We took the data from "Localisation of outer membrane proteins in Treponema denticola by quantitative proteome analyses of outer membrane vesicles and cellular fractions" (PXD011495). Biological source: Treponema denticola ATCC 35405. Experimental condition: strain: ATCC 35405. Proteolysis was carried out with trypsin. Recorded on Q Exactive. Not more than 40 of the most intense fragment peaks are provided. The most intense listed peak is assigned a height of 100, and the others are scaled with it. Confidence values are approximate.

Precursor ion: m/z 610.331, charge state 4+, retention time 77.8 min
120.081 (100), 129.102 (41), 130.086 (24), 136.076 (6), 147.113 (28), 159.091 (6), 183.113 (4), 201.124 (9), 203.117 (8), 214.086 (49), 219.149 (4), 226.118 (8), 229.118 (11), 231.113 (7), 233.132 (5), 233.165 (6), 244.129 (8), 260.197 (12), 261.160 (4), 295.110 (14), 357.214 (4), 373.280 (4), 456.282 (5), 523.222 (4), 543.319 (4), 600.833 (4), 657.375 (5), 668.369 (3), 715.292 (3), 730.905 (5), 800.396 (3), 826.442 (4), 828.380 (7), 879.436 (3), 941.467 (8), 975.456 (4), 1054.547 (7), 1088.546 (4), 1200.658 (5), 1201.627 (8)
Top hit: FM[+15.9949]IDKVEVFLDQADREILIK (confidence 99%)
Modifications: oxidation on M2 | Theoretical neutral mass: 2437.2927 Da | Explained intensity: 68% | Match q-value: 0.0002 | Taxon: Treponema denticola | Precursor neutral mass: 2437.295 Da | Residues the ladder does not order: F1-M2, I3-D4, K5-E7, Q12-I17
Explained peaks: immonium F = 120.08, y1-H2O = 129.10, y1-NH3 = 130.09, y1 = 147.11, internal ID-CO = 201.12, internal ID = 229.12, b2-CH4SO = 231.11, internal FL-CO = 233.17, internal DK = 244.13, y2 = 260.20, internal FL = 261.16, b2 = 295.11, internal IDK = 357.21, y3 = 373.28, internal IDKV = 456.28, b4 = 523.22, y9^2 = 543.32, y10^2 = 600.83, y11^2 = 657.38, y12^2 = 730.91, b7 = 879.44, y10 = 1200.66